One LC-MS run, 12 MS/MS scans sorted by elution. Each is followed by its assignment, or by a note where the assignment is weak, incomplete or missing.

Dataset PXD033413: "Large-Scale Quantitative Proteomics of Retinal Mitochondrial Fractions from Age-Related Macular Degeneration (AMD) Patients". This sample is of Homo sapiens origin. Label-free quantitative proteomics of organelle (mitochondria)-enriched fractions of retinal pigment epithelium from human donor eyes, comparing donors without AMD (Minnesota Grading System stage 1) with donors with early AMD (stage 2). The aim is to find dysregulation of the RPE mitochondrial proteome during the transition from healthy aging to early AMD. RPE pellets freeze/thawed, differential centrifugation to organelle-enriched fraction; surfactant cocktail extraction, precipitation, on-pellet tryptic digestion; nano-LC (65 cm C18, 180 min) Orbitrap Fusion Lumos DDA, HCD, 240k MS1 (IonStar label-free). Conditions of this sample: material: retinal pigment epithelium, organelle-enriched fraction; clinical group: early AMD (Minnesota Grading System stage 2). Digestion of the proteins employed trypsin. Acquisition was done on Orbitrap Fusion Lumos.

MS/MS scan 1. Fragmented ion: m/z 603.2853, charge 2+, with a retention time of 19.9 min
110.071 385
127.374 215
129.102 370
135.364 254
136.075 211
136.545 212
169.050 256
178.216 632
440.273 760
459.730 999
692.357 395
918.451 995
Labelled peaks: 440.27 (y3 +HRK); 692.36 (y5 +HD); 918.45 (y7 +PE); 459.73 (y7++); 129.10 (y1-H2O); 110.07 (immonium H)
Candidate: ASEPEHDHRK (prob. 0.85) / another sequence or form (prob. 0.15)
Monoisotopic mass: 1204.5585 Da; Error: -2.0 ppm; Neutral mass: 1204.556 Da

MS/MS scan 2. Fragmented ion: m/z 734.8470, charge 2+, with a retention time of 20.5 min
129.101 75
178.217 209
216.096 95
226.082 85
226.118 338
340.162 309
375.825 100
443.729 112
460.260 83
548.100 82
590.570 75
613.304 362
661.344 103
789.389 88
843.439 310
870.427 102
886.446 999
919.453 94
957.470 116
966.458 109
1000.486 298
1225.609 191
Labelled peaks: 460.26 (y4); 661.34 (y6 +NS); 789.39 (y8 +GA); 886.45 (y9 +P); 443.73 (y9++); 1000.49 (y10 +N); 1225.61 (y12 +PQ); 613.30 (y12++); 226.08 (b2-H2O); 216.10 (a2); 226.12 (int(PQ)); 340.16 (int(PQN))
Candidate: NEPQNPGANSAR[Deamidated]GR (prob. 0.35) / another sequence or form (prob. 0.65)
Neutral mass: 1467.679 Da

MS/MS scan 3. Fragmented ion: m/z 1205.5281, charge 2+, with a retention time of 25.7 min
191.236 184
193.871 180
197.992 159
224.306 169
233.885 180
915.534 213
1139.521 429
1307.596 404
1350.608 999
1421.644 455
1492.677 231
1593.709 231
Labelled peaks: 1139.52 (y10); 1350.61 (y12 +PN); 1421.64 (y13 +A); 1492.68 (y14 +A); 1593.71 (y15 +T)
Candidate: DSGAASEQATAAPNPC[Carbamidomethyl]SSSSR[Deamidated]TTR (prob. 0.40) / another sequence or form (prob. 0.60)
Neutral mass: 2409.042 Da

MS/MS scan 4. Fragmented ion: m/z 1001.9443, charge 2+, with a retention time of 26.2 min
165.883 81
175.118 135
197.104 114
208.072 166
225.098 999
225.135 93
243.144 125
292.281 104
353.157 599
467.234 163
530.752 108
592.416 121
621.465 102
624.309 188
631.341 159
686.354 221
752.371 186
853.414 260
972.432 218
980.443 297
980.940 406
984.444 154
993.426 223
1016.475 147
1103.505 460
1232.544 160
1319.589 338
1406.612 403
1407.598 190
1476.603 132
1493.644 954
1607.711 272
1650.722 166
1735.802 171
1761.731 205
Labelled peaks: 175.12 (y1 +R); 624.31 (y5); 752.37 (y6 +Q); 853.41 (y7 +T); 1016.48 (y8 +Y); 1103.51 (y9 +S); 1232.54 (y10 +E); 1319.59 (y11 +S); 1406.61 (y12 +S); 1493.64 (y13 +S); 225.10 (b2 +SH); 197.10 (a2); 993.43 (prec-NH3++)
Candidate: SHQ[Deamidated]RSSSESYTQSFQSR (prob. 0.90)
Monoisotopic mass: 2001.8777 Da; Error: -1.8 ppm; Neutral mass: 2001.874 Da

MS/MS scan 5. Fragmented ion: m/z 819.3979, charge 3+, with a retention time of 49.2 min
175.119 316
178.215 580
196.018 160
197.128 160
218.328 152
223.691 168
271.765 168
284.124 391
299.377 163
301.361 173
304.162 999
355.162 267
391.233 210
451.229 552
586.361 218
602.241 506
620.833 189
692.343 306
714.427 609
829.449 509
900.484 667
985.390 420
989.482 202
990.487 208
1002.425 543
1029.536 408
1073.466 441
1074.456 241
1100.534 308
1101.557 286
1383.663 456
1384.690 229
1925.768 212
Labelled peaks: 175.12 (y1 +R); 586.36 (y5); 714.43 (y7 +GA); 829.45 (y8 +D); 900.48 (y9 +A); 1029.54 (y10 +E); 1383.66 (y14); 692.34 (y14++); 602.24 (b6); 284.12 (int(DAP)); 355.16 (int(APGE))
Candidate: RDSAGDRAGDAPGEAEADGAGLQLR isolated at M+1 (prob. 0.90)
Monoisotopic mass: 2454.1484 Da; Neutral mass: 2455.172 Da (M+1 peak)

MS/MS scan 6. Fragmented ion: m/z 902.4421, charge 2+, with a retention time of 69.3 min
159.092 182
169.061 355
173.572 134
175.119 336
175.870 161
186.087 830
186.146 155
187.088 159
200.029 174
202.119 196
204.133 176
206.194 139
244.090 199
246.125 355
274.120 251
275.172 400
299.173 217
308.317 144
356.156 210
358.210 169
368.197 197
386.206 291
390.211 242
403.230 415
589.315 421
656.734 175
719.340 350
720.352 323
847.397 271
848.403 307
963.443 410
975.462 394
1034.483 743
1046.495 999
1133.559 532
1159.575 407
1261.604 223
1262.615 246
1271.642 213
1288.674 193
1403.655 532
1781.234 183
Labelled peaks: 204.13 (y2 +GK); 275.17 (y3 +A); 403.23 (y4 +Q); 589.32 (y5 +W); 720.35 (y6 +M); 848.40 (y7 +Q); 963.44 (y8 +D); 1034.48 (y9 +A); 1133.56 (y10 +V); 186.09 (b2 +GQ); 299.17 (b3 +L); 386.21 (b4 +S); 169.06 (b2-NH3); 368.20 (b4-H2O); 358.21 (a4); 159.09 (immonium W)
Candidate: GQLSRQ[Deamidated]VADQMWQAGK (prob. 0.85) / another sequence or form (prob. 0.15)
Monoisotopic mass: 1802.8734 Da; Error: -2.1 ppm; Neutral mass: 1802.870 Da

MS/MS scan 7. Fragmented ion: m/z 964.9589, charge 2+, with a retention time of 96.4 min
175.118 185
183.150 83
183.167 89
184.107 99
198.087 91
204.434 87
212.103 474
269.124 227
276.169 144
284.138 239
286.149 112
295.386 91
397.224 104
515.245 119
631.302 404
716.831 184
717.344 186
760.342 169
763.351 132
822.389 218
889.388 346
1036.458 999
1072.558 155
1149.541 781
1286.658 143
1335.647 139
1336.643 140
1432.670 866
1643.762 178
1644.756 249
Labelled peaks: 175.12 (y1 +R); 276.17 (y2 +T); 631.30 (y5 +PEE); 760.34 (y6 +E); 889.39 (y7 +E); 1036.46 (y8 +F); 1149.54 (y9 +L); 1432.67 (y11 +PW); 716.83 (y11++); 1644.76 (y13 +PN[Deamidated]); 763.35 (b7-NH3); 284.14 (int(PW)); 397.22 (int(PWL))
Candidate: RGAPN[Deamidated]PWLFEEPEETR (prob. 0.90)
Monoisotopic mass: 1927.9064 Da; Error: -1.7 ppm; Neutral mass: 1927.903 Da

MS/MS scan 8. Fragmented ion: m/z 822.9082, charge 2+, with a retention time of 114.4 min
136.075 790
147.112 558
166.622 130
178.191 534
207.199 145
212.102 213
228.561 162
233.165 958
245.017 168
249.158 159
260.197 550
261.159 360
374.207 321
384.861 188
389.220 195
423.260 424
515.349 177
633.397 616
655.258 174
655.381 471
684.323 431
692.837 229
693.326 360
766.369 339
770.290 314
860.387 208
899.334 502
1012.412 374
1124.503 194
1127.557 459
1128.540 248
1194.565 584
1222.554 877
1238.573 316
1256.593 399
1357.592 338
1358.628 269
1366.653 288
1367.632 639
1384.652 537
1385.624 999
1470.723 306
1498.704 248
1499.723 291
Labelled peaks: 147.11 (y1 +K); 260.20 (y2 +L); 423.26 (y3 +Y); 633.40 (y5 +PL); 1127.56 (y9); 1256.59 (y10 +E); 1384.65 (y11 +Q); 692.84 (y11++); 766.37 (y12++ +F); 261.16 (b2 +LF); 389.22 (b3 +Q); 655.26 (b5 +ED[Cation:Na]); 770.29 (b6 +D); 899.33 (b7 +E); 1012.41 (b8 +I); 1222.55 (b10 +PL); 1385.62 (b11 +Y); 1498.70 (b12 +L); 1238.57 (y10-H2O); 1366.65 (y11-H2O); 684.32 (y11-NH3++); 1367.63 (b11-H2O); 233.17 (a2); 1194.57 (a10); 374.21 (int(PLY)); 136.08 (immonium Y)
Candidate: LFQEDDEIPLYLK + a sodium ion in place of a proton (+21.982 Da) (site open) (prob. 0.90)
Neutral mass: 1643.802 Da

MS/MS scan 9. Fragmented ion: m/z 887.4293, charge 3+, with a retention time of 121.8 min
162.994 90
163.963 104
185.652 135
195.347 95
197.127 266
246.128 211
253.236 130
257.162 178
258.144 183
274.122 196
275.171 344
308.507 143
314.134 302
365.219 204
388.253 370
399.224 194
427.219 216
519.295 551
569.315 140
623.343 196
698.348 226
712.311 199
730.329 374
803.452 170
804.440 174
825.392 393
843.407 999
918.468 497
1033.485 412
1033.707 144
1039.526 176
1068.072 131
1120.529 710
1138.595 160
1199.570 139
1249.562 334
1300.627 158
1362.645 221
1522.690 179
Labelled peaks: 275.17 (y2 +QK); 388.25 (y3 +I); 519.30 (y4 +M); 803.45 (y7 +GNI); 918.47 (y8 +N[Deamidated]); 1033.49 (y9 +D); 1120.53 (y10 +S); 1249.56 (y11 +E); 1362.65 (y12 +L); 1522.69 (y13 +C[Carbamidomethyl]); 730.33 (b7); 843.41 (b8 +I); 1039.53 (b10 +PV); 1138.60 (b11 +V); 257.16 (y2-H2O); 258.14 (y2-NH3); 197.13 (b2-H2O); 712.31 (b7-H2O); 825.39 (b8-H2O); 246.13 (int(C[Carbamidomethyl]L-CO)); 274.12 (int(C[Carbamidomethyl]L)); 314.13 (int(DPT)); 427.22 (int(PTDI)); 698.35 (int(PVVC[Carbamidomethyl]LE))
Candidate: LTSDPTDIPVVC[Carbamidomethyl]LESDN[Deamidated]GNIMIQK (prob. 0.90) / LTSDPTDIPVVC[Carbamidomethyl]LESDNGN[Deamidated]IMIQK (prob. 0.10)
Monoisotopic mass: 2659.2721 Da; Error: -2.3 ppm; Neutral mass: 2659.266 Da

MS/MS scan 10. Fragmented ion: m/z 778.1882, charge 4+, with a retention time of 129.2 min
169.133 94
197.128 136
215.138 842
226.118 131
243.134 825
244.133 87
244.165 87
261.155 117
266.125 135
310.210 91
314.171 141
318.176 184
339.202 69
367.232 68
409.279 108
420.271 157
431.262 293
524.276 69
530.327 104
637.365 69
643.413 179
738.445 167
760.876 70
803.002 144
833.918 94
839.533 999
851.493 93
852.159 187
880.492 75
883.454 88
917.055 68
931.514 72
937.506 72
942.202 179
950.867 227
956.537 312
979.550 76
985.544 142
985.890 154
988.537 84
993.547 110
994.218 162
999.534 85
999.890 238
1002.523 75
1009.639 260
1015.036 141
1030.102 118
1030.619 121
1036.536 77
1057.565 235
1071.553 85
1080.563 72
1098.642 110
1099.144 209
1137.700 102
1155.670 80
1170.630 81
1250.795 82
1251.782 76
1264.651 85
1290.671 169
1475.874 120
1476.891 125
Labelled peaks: 261.16 (y2 +NK); 318.18 (y3 +G); 431.26 (y4 +L); 530.33 (y5 +V); 643.41 (y6 +L); 839.53 (y8 +PV); 420.27 (y8++); 1009.64 (y10 +GI); 1137.70 (y11 +Q); 1250.80 (y12 +L); 1475.87 (y14 +PQ); 738.45 (y14++); 1030.10 (y19++); 1098.64 (y20++ +H); 851.49 (y23+++ +NEL); 956.54 (y26+++ +ASR[Deamidated]); 243.13 (b2 +IE); 314.17 (b3 +A); 931.51 (b25+++); 988.54 (b27+++ +GN); 244.13 (y2-NH3); 215.14 (a2); 169.13 (int(PV-CO)); 197.13 (int(PV)); 226.12 (int(PQ)); 310.21 (int(IPV)); 339.20 (int(PQL)); 367.23 (int(GIPV)); 409.28 (int(PVLV)); 637.37 (int(PQLQGI)); 1099.14 (y20++ isotope)
Candidate: IEASR[Deamidated]NELHNLLDKPQLQGIPVLVLGNK (prob. 0.90)
Monoisotopic mass: 3108.7295 Da; Error: -1.9 ppm; Neutral mass: 3108.724 Da

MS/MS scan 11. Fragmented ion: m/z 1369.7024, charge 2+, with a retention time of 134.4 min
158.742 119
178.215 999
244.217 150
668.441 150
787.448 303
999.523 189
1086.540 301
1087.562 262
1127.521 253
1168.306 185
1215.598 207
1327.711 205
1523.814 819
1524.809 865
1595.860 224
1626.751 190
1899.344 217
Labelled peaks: 787.45 (y7); 999.52 (y9 +PD); 1086.54 (y10 +S); 1327.71 (y12 +LQ); 1523.81 (y14 +PV); 1215.60 (b11); 1524.81 (b14 +PVL); 1127.52 (b10-NH3)
Candidate: SVDR[Deamidated]LDETNLAPVLQSPDGNWVALK (prob. 0.70) / SVDRLDETN[Deamidated]LAPVLQSPDGNWVALK (prob. 0.15) / another sequence or form (prob. 0.15)
Neutral mass: 2737.390 Da

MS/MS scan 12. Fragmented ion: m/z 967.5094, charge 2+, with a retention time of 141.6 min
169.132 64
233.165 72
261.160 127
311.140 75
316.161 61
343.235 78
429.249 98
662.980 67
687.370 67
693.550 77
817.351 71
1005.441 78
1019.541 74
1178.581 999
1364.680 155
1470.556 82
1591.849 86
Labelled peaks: none made
Candidate: unassigned
Neutral mass: 1933.004 Da